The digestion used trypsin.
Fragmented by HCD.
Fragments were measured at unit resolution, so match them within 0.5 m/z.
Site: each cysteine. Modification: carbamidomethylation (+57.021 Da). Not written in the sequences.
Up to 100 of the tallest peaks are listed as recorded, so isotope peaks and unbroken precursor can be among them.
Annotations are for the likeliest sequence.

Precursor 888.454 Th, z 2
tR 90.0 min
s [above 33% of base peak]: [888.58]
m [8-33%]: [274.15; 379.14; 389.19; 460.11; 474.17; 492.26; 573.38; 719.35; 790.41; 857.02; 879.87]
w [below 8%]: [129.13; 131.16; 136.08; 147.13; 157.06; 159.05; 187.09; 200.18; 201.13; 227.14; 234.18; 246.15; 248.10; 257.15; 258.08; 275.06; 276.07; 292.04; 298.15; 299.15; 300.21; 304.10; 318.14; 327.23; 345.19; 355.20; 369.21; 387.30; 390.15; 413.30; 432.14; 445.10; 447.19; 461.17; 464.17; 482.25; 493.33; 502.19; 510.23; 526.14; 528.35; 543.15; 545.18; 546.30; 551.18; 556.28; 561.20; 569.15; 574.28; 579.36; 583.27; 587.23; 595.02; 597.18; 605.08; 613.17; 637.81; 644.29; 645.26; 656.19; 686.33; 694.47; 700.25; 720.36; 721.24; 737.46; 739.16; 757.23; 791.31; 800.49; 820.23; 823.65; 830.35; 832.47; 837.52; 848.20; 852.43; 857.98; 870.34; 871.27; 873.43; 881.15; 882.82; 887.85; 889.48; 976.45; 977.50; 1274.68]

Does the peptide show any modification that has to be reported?
Nope.

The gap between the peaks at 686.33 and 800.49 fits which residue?
gap=114.16; residue=asparagine (N); residue mass=114.04

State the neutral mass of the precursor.
Computed: 1774.893 Da. Method: (m/z − 1.00728) × 2.

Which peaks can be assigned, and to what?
{"147.13": "y1 +K", "355.20": "y3 +HA", "492.26": "y4 +H", "719.35": "y7 +GGL", "790.41": "y8 +A", "976.45": "y9 +W", "1274.68": "y12 +AIN", "637.81": "y12²⁺", "694.47": "y13²⁺ +I", "274.15": "b2 +IC", "389.19": "b3 +D", "502.19": "b4 +I", "573.38": "b5 +A", "686.33": "b6 +I", "800.49": "b7 +N", "129.13": "y1-H2O", "246.15": "a2", "474.17": "a4 or y4-H2O", "879.87": "parent-H2O²⁺", "159.05": "Imm-W", "390.15": "b3 isotope", "493.33": "y4 isotope", "574.28": "b5 isotope", "720.36": "y7 isotope", "791.31": "y8 isotope", "977.50": "y9 isotope"}

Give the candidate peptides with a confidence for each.
ICDIAINWAGGLHHAK
ID confidence: 0.99
Other candidates: nothing close

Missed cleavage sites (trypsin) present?
Zero.

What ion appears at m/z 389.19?
m/z 389.19 represents b3, namely the first 3 residues (ICD), charge 1+.